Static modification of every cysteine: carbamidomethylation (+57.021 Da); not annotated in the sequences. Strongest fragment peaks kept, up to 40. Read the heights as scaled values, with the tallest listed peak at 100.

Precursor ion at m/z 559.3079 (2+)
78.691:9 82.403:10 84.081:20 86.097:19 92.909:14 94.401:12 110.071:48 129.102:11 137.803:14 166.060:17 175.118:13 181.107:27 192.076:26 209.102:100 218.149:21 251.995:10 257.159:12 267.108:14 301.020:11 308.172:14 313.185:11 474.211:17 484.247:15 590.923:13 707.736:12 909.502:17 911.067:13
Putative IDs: {"AHVVNIHEAK": "90%"}
Modifications: none
Formula: C49H80N16O14
Cleavages seen: 4 of 9
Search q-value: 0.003
Protein match: Prevent-host-death family protein (NITMOv2_2773, A0A0K2GEZ0)
Residues: 4-13
Order not shown by the fragments: A1-H2, V4-I6, H7-E8, A9-K10
Peak assignments: 84.08 is Imm-K-NH3; 86.10 is Imm-L/I; 110.07 is Imm-H; 129.10 is y(1)-H2O; 181.11 is a(2); 209.10 is b(2); 218.15 is y(2); 267.11 is HE internal; 308.17 is b(3); 313.19 is VVN internal; 484.25 is y(4); 909.50 is y(8)

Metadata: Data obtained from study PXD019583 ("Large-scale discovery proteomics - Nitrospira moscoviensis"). Sample from Nitrospira moscoviensis. Sample details: run type: fraction series; strain: M-1; genome: NZ_CP011801.1; material: cells; medium: NOB mineral salts medium with nitrite; setting: membrane bioreactor, steady state; extract: soluble protein fraction, high pH reversed-phase fractionated; fraction: high pH fraction 3. Digestion protease: trypsin. Spectra were acquired on Q Exactive.